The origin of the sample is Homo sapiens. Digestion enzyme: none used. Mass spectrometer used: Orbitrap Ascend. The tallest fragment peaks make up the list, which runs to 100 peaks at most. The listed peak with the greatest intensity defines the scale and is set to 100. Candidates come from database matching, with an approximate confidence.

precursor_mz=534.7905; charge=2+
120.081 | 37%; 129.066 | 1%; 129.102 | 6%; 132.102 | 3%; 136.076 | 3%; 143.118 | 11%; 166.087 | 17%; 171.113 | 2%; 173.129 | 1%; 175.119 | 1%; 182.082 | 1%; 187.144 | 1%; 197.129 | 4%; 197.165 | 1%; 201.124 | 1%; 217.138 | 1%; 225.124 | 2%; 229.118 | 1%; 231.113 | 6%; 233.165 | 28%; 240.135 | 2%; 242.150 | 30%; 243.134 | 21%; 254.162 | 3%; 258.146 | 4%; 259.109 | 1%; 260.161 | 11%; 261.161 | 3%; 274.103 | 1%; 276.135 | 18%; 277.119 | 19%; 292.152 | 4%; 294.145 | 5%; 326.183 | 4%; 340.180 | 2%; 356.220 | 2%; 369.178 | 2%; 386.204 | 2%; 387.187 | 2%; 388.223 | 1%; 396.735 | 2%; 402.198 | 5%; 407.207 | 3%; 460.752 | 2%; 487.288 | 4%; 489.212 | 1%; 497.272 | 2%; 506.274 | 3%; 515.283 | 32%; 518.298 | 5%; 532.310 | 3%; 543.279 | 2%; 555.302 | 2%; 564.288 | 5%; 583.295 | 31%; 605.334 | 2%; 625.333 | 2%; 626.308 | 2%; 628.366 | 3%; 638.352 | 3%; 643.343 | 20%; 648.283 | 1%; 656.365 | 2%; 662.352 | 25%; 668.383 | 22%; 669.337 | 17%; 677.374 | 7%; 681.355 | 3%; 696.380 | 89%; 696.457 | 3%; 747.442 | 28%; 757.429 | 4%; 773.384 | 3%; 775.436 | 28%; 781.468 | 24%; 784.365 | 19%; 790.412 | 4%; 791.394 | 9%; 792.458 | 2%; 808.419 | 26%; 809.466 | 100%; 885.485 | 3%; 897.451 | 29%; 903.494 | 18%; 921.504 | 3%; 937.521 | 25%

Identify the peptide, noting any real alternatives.
FIKESGIQF
P(correct): 99%

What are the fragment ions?
120.081: Imm-F, 166.087: y1, 233.165: a2, 240.135: int SGI-H2O, 258.146: int SGI, 261.161: b2, 274.103: int ESG, 276.135: y2-H2O, 277.119: y2-NH3, 294.145: y2, 386.204: int SGIQ, 387.187: int ESGI, 388.223: b7²⁺, 402.198: int KESG, 518.298: b4, 605.334: b5, 662.352: b6, 747.442: a7, 757.429: b7-H2O, 775.436: b7, 790.412: y7-H2O, 791.394: y7-NH3, 808.419: y7, 885.485: b8-H2O, 903.494: b8, 921.504: y8
Another precursor seems to contribute: AVLDYVMTR (2+, m/z 534.28): 171.113: b2, 175.119: y1, 407.207: y3, 506.274: y4, 669.337: y5, 784.365: y6, 897.451: y7